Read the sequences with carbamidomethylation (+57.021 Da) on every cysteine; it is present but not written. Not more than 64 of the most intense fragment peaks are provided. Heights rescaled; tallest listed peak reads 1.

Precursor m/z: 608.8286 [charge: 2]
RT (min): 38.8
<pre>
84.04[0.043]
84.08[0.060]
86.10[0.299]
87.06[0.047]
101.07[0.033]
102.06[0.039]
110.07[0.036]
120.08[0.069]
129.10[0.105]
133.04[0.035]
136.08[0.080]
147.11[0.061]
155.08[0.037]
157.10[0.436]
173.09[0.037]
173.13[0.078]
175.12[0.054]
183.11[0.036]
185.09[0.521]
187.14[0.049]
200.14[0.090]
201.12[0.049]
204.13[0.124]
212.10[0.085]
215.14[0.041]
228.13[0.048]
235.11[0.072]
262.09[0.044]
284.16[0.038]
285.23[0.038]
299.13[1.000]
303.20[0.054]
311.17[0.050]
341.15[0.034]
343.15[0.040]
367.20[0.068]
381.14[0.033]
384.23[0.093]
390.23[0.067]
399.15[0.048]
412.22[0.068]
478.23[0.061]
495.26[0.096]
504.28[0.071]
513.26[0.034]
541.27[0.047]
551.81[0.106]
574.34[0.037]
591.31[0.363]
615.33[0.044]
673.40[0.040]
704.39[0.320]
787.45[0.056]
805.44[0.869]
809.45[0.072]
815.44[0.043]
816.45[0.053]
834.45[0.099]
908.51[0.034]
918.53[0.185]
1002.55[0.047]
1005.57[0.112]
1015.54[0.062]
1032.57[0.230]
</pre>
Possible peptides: {"[Delta:H(2)C(2)]-SANITISNSVGK": "likely"}
Measured neutral mass: 1215.643 Da
Peaks accounted for: 299.13 b3+; 805.44 y8+; 185.09 b2+; 157.10 a2+; 591.31 y6+; 704.39 y7+; 86.10 imm. L/I; 1032.57 y10+; 918.53 y9+; 204.13 y2+; 129.10 y1-H2O+; 495.26 b5-H2O+; 384.23 a4+; 200.14 int NI-CO; 173.13 int IS-CO; 504.28 y5+; 412.22 b4+; 390.23 y4+; 1015.54 y10-NH3+; 147.11 y1+; 84.08 imm. K-NH3; 303.20 y3+; 187.14 int IT-CO; 201.12 int IS; 228.13 int NI; 87.06 imm. N; 215.14 int IT; 183.11 int IS-H2O; 513.26 b5+

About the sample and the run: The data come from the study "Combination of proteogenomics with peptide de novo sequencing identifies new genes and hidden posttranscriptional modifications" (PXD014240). Sample source (organism): Sordaria macrospora. Sample details: strain: R19027 (wild type); genotype: wild type; genome: PRJNA391581; material: mycelium; time: 7 days; medium: BMM liquid medium; method: trypsin digestion, pH 8. Protein digestion was performed with trypsin.